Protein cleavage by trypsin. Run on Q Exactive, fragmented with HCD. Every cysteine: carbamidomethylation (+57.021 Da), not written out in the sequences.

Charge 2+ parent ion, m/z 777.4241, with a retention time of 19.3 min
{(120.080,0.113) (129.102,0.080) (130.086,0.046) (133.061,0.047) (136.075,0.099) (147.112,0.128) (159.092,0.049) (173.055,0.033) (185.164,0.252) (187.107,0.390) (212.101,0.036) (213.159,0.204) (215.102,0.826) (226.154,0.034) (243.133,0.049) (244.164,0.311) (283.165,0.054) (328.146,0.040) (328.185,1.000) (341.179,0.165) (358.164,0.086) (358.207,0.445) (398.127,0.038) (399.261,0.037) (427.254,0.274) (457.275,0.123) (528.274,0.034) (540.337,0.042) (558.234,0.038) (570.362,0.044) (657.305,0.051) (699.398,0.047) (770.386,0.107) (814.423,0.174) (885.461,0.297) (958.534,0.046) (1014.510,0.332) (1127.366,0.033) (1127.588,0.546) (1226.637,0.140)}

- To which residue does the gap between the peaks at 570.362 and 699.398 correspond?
  Peak-to-peak difference 129.036; matches glutamate (E), residue mass 129.043.

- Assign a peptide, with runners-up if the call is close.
  DVLVLEADELVNPK (confidence 0.99)

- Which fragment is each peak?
  y1 (147.112), y2 (244.164), y3 (358.207), y4 (457.275), y5 (570.362), y6 (699.398), y7 (814.423), y8 (885.461), y9 (1014.510), y10 (1127.588), b2 (215.102), b3 (328.185), b4 (427.254), b5 (540.337), y1-H2O (129.102), y1-NH3 (130.086), y2-H2O (226.154), y3-NH3 (341.179), a2 (187.107), a4 (399.261), VL-CO internal (185.164), NP internal (212.101), VL internal (213.159), LE internal (243.133)

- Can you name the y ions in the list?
  y1, y2, y3, y4, y5, y6, y7, y8, y9 and y10.

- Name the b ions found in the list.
  b2, b3, b4 and b5.